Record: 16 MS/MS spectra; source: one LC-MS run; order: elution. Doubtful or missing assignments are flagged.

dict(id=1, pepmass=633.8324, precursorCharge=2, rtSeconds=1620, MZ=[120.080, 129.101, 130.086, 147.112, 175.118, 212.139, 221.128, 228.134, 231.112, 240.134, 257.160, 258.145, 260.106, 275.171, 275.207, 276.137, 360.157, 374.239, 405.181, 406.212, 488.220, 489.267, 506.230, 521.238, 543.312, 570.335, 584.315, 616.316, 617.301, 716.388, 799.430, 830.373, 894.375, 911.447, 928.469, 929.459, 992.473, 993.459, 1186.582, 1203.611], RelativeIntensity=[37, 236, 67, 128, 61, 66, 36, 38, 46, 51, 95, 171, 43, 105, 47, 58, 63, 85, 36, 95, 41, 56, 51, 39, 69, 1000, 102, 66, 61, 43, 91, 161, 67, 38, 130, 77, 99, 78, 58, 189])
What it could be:
1. FTELKEEN(deam)KK: tentative
Annotated peaks:
147.112 → y1
275.207 → y2
992.473 → b8
129.101 → y1-H2O
130.086 → y1-NH3
231.112 → b2-H2O
360.157 → b3-H2O
488.220 → b8-NH3 2+
221.128 → a2
120.080 → immonium F

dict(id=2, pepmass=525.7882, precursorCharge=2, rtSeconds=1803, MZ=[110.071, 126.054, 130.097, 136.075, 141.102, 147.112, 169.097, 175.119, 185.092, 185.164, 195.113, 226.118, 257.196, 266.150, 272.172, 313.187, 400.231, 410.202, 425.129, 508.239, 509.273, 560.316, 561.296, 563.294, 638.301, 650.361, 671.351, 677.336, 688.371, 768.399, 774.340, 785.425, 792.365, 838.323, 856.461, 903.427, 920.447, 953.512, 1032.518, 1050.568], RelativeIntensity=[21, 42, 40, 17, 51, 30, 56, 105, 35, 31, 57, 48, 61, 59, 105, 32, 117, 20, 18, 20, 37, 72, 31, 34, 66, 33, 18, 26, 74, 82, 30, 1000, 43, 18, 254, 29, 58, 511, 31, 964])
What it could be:
1. PPAPQSQVAR: firm
Molecular formula: C45H75N15O14
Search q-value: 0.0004
Annotated peaks:
175.119 → y1
560.316 → y5
688.371 → y6
785.425 → y7
856.461 → y8
953.512 → y9
195.113 → b2
266.150 → b3
671.351 → y6-NH3
768.399 → y7-NH3
1050.568 → p
141.102 → int(PA-CO)
169.097 → int(PA)
226.118 → int(PQ)

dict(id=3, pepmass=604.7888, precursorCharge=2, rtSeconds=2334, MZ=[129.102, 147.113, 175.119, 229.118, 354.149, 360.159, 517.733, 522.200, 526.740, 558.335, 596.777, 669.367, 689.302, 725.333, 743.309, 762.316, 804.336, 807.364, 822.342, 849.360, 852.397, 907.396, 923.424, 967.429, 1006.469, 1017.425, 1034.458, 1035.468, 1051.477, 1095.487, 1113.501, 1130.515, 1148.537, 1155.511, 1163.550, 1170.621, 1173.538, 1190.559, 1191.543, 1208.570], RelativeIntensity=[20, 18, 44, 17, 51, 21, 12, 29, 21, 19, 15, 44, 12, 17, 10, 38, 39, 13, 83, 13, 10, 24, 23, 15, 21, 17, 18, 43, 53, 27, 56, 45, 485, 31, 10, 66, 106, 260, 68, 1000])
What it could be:
1. IQGANEAIAQR with a calcium ion in place of two protons (+37.947 Da); the site is not settled: tentative
Annotated peaks:
175.119 → y1
558.335 → y5
725.333 → y6
967.429 → y9
1095.487 → y10
1034.458 → b10
822.342 → y7-NH3
1017.425 → b10-NH3
1006.469 → a10
1208.570 → p

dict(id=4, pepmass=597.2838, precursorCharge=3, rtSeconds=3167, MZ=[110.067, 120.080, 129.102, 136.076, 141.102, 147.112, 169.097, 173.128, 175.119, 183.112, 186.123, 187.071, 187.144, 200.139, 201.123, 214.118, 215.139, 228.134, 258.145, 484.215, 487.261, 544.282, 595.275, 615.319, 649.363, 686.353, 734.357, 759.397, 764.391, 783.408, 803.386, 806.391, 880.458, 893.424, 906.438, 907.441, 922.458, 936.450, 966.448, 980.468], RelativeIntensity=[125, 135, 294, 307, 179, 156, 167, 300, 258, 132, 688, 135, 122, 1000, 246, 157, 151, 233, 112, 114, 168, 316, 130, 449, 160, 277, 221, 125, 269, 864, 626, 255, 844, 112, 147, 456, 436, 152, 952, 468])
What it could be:
1. SLSPYGGSC(cam)PPAAGPSQR via the M+1 peak: good
Molecular formula: C75H117N23O26S
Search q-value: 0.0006
Annotated peaks:
175.119 → y1
487.261 → y4
544.282 → y5
615.319 → y6
686.353 → y7
783.408 → y8
880.458 → y9
201.123 → b2
183.112 → b2-H2O
173.128 → a2
136.076 → immonium Y

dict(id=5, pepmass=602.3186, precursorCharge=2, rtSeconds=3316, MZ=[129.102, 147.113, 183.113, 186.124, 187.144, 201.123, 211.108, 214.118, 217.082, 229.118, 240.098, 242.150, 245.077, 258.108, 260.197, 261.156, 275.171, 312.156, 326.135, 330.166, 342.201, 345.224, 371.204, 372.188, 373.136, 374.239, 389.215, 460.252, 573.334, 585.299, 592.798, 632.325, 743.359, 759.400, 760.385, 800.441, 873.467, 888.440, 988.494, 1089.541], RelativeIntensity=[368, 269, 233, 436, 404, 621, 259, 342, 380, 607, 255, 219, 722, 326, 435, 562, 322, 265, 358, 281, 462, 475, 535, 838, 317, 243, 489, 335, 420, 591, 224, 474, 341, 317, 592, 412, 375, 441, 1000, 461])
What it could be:
1. LTDLQEEVAGK via the M+1 peak: firm
Molecular formula: C51H87N13O20
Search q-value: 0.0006
Annotated peaks:
147.113 → y1
275.171 → y3
374.239 → y4
632.325 → y6
760.385 → y7
873.467 → y8
988.494 → y9
1089.541 → y10
330.166 → b3
129.102 → y1-H2O
186.124 → y2-H2O
743.359 → y7-NH3
312.156 → b3-H2O
187.144 → a2

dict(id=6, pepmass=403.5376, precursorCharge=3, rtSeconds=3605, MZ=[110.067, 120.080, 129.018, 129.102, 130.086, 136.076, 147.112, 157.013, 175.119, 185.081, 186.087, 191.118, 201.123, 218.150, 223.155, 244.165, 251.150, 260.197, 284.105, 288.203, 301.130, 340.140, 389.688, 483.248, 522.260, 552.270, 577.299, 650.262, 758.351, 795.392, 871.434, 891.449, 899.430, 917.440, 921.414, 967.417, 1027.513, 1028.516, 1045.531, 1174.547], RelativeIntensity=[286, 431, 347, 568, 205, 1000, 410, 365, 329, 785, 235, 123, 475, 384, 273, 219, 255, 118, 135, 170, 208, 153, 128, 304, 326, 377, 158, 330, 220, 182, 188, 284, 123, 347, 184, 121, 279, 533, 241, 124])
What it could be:
1. YHLPESAIIK + a calcium ion in place of two protons (+37.947 Da) (site open): good
Annotated peaks:
147.112 → y1
260.197 → y2
795.392 → y7
1045.531 → y9
301.130 → b2
129.102 → y1-H2O
130.086 → y1-NH3
389.688 → y7-NH3 2+
891.449 → y8-NH3
1028.516 → y9-NH3
136.076 → immonium Y

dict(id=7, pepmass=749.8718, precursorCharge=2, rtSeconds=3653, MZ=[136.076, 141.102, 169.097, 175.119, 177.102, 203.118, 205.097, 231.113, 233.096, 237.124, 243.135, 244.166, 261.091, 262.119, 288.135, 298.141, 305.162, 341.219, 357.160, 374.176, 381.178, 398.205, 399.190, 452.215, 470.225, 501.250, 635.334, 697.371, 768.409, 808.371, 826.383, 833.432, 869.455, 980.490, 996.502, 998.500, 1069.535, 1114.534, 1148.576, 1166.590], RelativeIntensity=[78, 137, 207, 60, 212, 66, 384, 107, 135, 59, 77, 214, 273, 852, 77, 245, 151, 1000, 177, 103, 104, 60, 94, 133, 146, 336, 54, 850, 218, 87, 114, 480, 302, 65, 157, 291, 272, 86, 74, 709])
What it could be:
1. GFGAPAETAPVC(cam)PPK: firm
Molecular formula: C67H103N17O20S
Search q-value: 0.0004
Annotated peaks:
244.166 → y2
341.219 → y3
697.371 → y6
768.409 → y7
869.455 → y8
1069.535 → y10
1166.590 → y11
205.097 → b2
262.119 → b3
501.250 → b6
998.500 → b11
1148.576 → y11-H2O
980.490 → b11-H2O
177.102 → a2
141.102 → int(AP-CO)
169.097 → int(AP)
298.141 → int(PAE)
357.160 → int(PVC(cam))
399.190 → int(PAET)
470.225 → int(PAETA)

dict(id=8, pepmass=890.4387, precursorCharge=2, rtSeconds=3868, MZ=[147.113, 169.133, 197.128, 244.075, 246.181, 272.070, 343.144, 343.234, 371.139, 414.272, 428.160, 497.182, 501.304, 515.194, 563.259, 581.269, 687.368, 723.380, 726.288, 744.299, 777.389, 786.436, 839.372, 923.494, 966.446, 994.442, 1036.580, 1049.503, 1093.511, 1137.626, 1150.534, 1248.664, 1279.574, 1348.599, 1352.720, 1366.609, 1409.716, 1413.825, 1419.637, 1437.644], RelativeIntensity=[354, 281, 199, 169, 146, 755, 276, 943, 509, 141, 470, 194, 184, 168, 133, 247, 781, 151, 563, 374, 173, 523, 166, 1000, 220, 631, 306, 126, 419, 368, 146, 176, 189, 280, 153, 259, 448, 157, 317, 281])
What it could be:
1. C(cam)Q(-nh3)VGSQTLHVGESAPVK: fair
Annotated peaks:
147.113 → y1
246.181 → y2
343.234 → y3
414.272 → y4
501.304 → y5
687.368 → y7
786.436 → y8
923.494 → y9
1036.580 → y10
1137.626 → y11
1352.720 → y13
272.070 → b2
371.139 → b3
428.160 → b4
515.194 → b5
744.299 → b7
994.442 → b9
1093.511 → b10
1150.534 → b11
1279.574 → b12
1366.609 → b13
1437.644 → b14
1248.664 → y12-NH3
497.182 → b5-H2O
726.288 → b7-H2O
839.372 → b8-H2O
1348.599 → b13-H2O
1419.637 → b14-H2O
244.075 → a2
343.144 → a3
966.446 → a9
169.133 → int(PV-CO)
197.128 → int(PV)

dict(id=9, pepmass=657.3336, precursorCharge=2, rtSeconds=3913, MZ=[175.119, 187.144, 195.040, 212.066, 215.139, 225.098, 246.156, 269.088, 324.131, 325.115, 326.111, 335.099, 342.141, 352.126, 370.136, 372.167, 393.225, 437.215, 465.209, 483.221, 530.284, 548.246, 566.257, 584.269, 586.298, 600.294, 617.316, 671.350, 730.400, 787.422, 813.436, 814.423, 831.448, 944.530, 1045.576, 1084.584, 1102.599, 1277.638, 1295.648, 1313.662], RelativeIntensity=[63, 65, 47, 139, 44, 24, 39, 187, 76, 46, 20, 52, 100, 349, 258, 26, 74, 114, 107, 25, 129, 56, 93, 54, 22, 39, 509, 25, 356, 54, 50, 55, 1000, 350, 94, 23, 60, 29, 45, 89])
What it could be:
1. N(-nh3)NGTITISHFAR: speculative
2. NN(-nh3)GTITISHFAR: speculative
Annotated peaks (top candidate):
175.119 → y1
246.156 → y2
393.225 → y3
530.284 → y4
617.316 → y5
730.400 → y6
831.448 → y7
944.530 → y8
1045.576 → y9
1102.599 → y10
212.066 → b2
269.088 → b3
370.136 → b4
483.221 → b5
584.269 → b6
600.294 → y5-NH3
813.436 → y7-H2O
814.423 → y7-NH3
1084.584 → y10-H2O
195.040 → b2-NH3
352.126 → b4-H2O
465.209 → b5-H2O
566.257 → b6-H2O
342.141 → a4
1313.662 → p
187.144 → int(TI-CO)
215.139 → int(TI)
225.098 → int(SH)
372.167 → int(SHF)

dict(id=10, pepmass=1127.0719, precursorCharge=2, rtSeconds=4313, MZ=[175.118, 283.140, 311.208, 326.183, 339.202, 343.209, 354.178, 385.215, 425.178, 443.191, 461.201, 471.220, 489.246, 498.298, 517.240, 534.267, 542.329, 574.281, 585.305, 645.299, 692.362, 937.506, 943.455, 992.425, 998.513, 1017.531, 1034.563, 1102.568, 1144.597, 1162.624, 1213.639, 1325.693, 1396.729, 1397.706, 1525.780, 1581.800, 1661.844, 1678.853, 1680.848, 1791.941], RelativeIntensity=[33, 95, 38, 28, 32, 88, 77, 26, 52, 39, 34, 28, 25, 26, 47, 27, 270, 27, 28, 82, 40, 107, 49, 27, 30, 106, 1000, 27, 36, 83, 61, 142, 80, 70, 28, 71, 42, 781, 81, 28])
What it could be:
1. SSSAGALPGQAYQPPPSLAEPAR via the M+1 peak: good
Molecular formula: C98H154N28O33
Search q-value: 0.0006
Annotated peaks:
175.118 → y1
343.209 → y3
937.506 → y9
1034.563 → y10
1162.624 → y11
1325.693 → y12
1396.729 → y13
1581.800 → y15
1678.853 → y16
1791.941 → y17
461.201 → b6
574.281 → b7
326.183 → y3-NH3
1017.531 → y10-NH3
1144.597 → y11-H2O
1661.844 → y16-NH3
443.191 → b6-H2O
283.140 → int(PGQ)
339.202 → int(GALP)
354.178 → int(PGQA)
517.240 → int(PGQAY)
645.299 → int(PGQAYQ)

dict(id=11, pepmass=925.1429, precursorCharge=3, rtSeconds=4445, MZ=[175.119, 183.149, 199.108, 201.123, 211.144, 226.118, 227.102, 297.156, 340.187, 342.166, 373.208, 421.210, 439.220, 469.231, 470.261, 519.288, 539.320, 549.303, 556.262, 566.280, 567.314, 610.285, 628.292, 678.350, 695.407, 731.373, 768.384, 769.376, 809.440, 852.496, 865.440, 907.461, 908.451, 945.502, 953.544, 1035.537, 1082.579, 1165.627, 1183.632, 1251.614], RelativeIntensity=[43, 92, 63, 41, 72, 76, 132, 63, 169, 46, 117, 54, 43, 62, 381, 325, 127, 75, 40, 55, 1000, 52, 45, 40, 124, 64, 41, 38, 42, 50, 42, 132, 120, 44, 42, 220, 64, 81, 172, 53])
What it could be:
1. K(me)VTVNPQATETPLESEPELEPPPEK: speculative
Annotated peaks:
373.208 → y3
470.261 → y4
567.314 → y5
809.440 → y7
1035.537 → y9
1251.614 → y11
852.496 → b8
953.544 → b9
1082.579 → b10
1183.632 → b11
549.303 → y5-H2O
678.350 → y6-H2O
539.320 → b5-NH3
1165.627 → b11-H2O
183.149 → int(PL-CO)
199.108 → int(TP)
201.123 → int(VT)
211.144 → int(PL)
226.118 → int(PQ)
227.102 → int(EP)
297.156 → int(PQA)
340.187 → int(PLE)
421.210 → int(EPPP)
469.231 → int(EPEL)
556.262 → int(PLESE)
566.280 → int(PELEP)
628.292 → int(PQATET)

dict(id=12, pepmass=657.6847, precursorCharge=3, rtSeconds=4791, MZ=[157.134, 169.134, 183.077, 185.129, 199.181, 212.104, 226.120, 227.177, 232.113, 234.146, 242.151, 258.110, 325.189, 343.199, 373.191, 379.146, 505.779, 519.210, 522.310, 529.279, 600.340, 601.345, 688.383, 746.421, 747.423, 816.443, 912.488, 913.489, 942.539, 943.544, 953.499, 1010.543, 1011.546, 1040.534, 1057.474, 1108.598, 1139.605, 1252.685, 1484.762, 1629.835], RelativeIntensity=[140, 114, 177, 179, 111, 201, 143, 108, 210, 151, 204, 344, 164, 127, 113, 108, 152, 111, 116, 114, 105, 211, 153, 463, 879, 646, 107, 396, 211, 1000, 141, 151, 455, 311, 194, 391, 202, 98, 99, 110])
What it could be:
1. IAGVFC(cam)AIVSHPADTVVSK: good
Molecular formula: C88H143N23O26S
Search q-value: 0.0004
Annotated peaks:
234.146 → y2
816.443 → y8
953.499 → y9
1040.534 → y10
1139.605 → y11
1252.685 → y12
185.129 → b2
242.151 → b3
913.489 → b9-H2O
157.134 → a2
379.146 → int(FC(cam)A)

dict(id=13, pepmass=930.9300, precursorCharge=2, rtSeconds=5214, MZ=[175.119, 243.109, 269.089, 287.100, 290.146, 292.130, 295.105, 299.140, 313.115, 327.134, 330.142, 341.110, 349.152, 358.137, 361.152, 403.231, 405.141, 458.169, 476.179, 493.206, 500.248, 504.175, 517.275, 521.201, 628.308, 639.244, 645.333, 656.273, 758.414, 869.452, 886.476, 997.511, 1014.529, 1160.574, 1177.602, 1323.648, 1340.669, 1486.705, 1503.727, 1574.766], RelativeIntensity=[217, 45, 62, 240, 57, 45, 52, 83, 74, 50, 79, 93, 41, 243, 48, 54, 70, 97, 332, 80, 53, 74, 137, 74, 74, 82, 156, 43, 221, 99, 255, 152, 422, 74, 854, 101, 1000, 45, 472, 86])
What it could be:
1. N(deam)GNAYYYQQLQNLDR: fair
2. NGN(deam)AYYYQQLQNLDR: speculative
Annotated peaks (top candidate):
175.119 → y1
290.146 → y2
403.231 → y3
517.275 → y4
645.333 → y5
758.414 → y6
886.476 → y7
1014.529 → y8
1177.602 → y9
1340.669 → y10
1503.727 → y11
1574.766 → y12
287.100 → b3
358.137 → b4
521.201 → b5
500.248 → y4-NH3
628.308 → y5-NH3
869.452 → y7-NH3
997.511 → y8-NH3
1160.574 → y9-NH3
1323.648 → y10-NH3
1486.705 → y11-NH3
269.089 → b3-H2O
341.110 → b4-NH3
504.175 → b5-NH3
330.142 → a4
493.206 → a5
243.109 → int(QN)
292.130 → int(YQ)
299.140 → int(YY-CO)
327.134 → int(YY)
349.152 → int(NAY)

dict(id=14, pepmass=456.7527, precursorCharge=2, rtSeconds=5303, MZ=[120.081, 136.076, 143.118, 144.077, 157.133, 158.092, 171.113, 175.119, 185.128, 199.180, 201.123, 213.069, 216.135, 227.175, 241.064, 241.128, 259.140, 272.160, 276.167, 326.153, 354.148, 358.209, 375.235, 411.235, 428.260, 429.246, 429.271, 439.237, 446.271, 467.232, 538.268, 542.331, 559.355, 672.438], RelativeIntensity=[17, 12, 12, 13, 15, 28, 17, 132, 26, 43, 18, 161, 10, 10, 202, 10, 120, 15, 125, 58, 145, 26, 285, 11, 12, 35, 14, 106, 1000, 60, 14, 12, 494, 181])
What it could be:
1. C(pyrocam)PIIAVTR: fair
Annotated peaks:
175.119 → y1
276.167 → y2
375.235 → y3
446.271 → y4
559.355 → y5
672.438 → y6
241.064 → b2
354.148 → b3
467.232 → b4
538.268 → b5
158.092 → y1-NH3
259.140 → y2-NH3
358.209 → y3-NH3
428.260 → y4-H2O
429.246 → y4-NH3
542.331 → y5-NH3
213.069 → a2
326.153 → a3
439.237 → a4
143.118 → int(AV-CO)
157.133 → int(IA-CO)
171.113 → int(AV)
185.128 → int(IA)
199.180 → int(II-CO)
201.123 → int(VT)
227.175 → int(II)
272.160 → int(AVT)

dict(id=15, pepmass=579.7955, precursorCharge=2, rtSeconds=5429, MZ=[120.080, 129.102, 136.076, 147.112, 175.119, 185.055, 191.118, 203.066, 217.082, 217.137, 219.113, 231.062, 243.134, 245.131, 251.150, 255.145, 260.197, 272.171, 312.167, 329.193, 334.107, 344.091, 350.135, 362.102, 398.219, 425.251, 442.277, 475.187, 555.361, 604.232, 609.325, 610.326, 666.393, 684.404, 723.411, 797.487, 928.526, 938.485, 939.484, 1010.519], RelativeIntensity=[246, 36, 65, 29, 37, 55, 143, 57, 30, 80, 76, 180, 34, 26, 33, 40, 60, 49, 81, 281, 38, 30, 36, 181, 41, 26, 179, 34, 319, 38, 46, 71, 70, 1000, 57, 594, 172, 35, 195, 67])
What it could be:
1. DDMIELLGPR: firm
Molecular formula: C49H83N13O17S
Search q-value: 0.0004
Annotated peaks:
175.119 → y1
272.171 → y2
329.193 → y3
442.277 → y4
555.361 → y5
684.404 → y6
797.487 → y7
928.526 → y8
231.062 → b2
362.102 → b3
475.187 → b4
604.232 → b5
255.145 → y2-NH3
312.167 → y3-NH3
425.251 → y4-NH3
666.393 → y6-H2O
344.091 → b3-H2O
203.066 → a2
334.107 → a3
217.137 → int(MI-CO)
243.134 → int(IE)
245.131 → int(MI)

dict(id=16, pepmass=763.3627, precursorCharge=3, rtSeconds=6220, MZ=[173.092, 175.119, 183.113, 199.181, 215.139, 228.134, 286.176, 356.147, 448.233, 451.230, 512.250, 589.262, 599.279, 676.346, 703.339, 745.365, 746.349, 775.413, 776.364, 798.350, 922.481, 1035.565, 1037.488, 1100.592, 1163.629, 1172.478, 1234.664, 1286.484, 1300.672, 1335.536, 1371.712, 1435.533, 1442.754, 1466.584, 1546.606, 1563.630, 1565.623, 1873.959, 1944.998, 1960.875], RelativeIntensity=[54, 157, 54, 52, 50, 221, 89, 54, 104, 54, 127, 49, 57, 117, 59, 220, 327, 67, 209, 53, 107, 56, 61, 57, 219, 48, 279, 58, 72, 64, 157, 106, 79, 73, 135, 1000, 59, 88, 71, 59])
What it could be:
1. INVTALLPMYENMPSENAMK and a sodium ion in place of a proton (+21.982 Da), position not fixed by the fragments: tentative
Annotated peaks:
776.364 → y7
1172.478 → y10
1335.536 → y11
1466.584 → y12
1563.630 → y13
228.134 → b2
1546.606 → y13-NH3
286.176 → int(TAL)

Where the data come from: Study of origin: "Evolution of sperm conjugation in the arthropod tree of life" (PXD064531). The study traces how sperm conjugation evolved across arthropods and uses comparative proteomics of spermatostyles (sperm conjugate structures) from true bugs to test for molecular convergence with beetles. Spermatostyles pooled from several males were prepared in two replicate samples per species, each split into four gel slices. Sample conditions: organism: Cuerna striata; material: spermatostyles (pooled from several males); extract: SDS-PAGE gel slice, in-gel tryptic digest; fraction: gel slice 2. Proteins were subjected to digestion with trypsin. What were the spectra measured on? Orbitrap Fusion Lumos.